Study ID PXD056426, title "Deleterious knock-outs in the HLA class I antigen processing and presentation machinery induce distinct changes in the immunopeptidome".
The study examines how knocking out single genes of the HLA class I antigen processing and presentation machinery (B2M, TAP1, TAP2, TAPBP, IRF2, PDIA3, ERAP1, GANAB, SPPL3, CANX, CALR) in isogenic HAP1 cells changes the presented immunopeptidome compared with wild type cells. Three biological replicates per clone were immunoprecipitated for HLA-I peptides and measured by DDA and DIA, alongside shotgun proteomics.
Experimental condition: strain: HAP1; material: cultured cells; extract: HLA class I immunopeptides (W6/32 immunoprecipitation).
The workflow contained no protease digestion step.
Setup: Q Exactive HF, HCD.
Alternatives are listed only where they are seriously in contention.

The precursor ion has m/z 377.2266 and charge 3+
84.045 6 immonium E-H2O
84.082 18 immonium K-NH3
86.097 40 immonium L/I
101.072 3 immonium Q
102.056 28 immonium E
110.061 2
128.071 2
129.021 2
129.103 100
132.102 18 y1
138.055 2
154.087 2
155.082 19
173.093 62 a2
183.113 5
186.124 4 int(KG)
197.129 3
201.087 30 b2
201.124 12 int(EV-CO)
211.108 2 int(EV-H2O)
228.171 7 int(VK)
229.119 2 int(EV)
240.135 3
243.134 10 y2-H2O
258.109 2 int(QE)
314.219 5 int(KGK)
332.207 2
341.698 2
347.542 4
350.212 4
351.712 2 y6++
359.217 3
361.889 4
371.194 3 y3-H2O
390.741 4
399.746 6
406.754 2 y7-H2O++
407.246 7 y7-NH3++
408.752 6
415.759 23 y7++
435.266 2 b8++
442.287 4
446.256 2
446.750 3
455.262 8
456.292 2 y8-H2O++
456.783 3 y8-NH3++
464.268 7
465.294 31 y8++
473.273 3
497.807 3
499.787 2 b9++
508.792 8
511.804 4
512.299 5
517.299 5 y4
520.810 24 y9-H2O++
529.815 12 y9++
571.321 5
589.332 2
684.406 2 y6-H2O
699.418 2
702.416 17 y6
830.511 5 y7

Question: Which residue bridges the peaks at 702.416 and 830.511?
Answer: The two peaks differ by 128.095; this matches lysine (K), residue mass 128.095.

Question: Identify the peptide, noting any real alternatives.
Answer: AEVKGKKQEL (confidence 0.99)

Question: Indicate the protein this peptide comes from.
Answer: Kinetochore protein Spc25 (SPC25, Q9HBM1), residues 87 to 96.

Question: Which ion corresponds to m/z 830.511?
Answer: That's y7 at m/z 830.511, in other words the last 7 residues (KGKKQEL), charge 1+.

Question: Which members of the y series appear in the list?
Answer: y1, y4, y6, y7, y8 and y9.